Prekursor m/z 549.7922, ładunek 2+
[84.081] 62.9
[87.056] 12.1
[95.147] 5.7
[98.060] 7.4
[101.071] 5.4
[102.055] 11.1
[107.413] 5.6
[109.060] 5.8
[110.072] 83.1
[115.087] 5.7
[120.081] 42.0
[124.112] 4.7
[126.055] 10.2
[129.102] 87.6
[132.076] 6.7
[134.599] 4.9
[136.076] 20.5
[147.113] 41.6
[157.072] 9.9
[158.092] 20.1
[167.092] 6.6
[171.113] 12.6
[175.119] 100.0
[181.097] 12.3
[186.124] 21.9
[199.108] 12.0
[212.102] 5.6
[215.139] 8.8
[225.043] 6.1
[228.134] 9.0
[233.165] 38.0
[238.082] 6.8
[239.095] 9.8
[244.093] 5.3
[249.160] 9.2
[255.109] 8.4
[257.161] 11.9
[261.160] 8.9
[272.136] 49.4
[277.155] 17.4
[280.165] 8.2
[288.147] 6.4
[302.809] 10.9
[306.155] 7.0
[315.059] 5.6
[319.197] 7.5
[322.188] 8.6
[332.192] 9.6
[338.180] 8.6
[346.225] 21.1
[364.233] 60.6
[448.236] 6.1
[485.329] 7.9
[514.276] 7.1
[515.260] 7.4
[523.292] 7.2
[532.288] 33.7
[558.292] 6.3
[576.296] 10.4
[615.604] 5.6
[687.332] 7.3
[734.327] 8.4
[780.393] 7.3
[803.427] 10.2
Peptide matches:
* PPTVQAGEATK, probability 0.30
* PTPVQAGEATK, probability 0.15
* none of these, probability 0.55
These differ by one swap of neighbours.
Measured neutral mass: 1097.570 Da
What each peak is, taking the likeliest candidate: {"immonium K-NH3": 84.081, "immonium Q": 101.071, "immonium E": 102.055, "y1-H2O": 129.102, "y1": 147.113, "y3": 319.197, "y4": 448.236, "b5": 523.292, "y6-H2O": 558.292, "y6": 576.296, "y7-NH3": 687.332, "b8": 780.393, "y8": 803.427}

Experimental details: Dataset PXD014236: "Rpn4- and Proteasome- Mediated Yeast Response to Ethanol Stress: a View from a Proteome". In terms of species, the sample is from Saccharomyces cerevisiae. Cells lysed by sonication in ProteaseMAX, reduced, alkylated, trypsin digested, desalted on Oasis HLB. Nano LC C18 (120 min gradient) on Q Exactive HF, DDA top 15. Sample conditions: medium: YPD. The proteins had been digested by trypsin. Which instrument? Q Exactive HF.